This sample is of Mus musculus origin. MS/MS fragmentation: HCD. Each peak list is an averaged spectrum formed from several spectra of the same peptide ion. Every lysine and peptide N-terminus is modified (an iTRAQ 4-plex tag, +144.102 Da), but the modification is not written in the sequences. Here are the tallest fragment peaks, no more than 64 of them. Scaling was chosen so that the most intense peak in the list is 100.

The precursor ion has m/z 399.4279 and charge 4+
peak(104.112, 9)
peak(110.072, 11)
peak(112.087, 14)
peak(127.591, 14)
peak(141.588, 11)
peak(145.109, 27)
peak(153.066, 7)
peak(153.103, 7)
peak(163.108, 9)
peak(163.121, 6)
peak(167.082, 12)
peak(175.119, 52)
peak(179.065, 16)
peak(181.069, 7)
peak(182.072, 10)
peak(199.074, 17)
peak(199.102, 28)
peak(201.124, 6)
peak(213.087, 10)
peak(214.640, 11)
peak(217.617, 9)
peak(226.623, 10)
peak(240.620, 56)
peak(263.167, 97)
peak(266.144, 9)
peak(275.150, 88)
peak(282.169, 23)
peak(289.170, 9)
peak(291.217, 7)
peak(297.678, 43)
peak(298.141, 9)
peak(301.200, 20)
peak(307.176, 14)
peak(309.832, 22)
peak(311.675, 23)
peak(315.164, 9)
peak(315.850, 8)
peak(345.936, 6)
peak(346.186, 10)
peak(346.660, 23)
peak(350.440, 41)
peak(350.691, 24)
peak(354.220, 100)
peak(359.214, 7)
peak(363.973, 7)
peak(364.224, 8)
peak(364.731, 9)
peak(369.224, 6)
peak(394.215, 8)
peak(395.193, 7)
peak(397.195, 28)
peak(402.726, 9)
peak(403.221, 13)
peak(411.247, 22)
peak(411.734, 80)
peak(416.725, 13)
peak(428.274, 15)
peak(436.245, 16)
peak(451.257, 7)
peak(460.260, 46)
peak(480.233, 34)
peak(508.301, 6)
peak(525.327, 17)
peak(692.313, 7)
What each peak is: y1 +R = 175.12, y3 +PR = 428.27, y3(2+) = 214.64, y4 +P = 525.33, y4(2+) = 263.17, b1 +H = 282.17, b1(2+) = 141.59, b2 +D = 397.20, b2(2+) = 199.10, y3-NH3 = 411.25, y4-NH3 = 508.30, y5-H3PO4(2+) = 297.68, y6-H3PO4(2+) = 354.22, y7-H3PO4(2+) = 411.73, y8-H3PO4(2+) = 460.26, b3-H3PO4 = 480.23, b3-H3PO4(2+) = 240.62, internal PD = 213.09, H immonium = 110.07, R-NH3 immonium = 112.09, intact tag = 145.11
Top hit: HDT(ph)PDLS(ph)PPRR
Confidence: 0.99
Chemical formula: C58[13C]3H101N20[15N]O25P2 | Explained intensity: 56% | Protein's organism: Mus musculus | Order taken from the database: T3-S7, P9-R10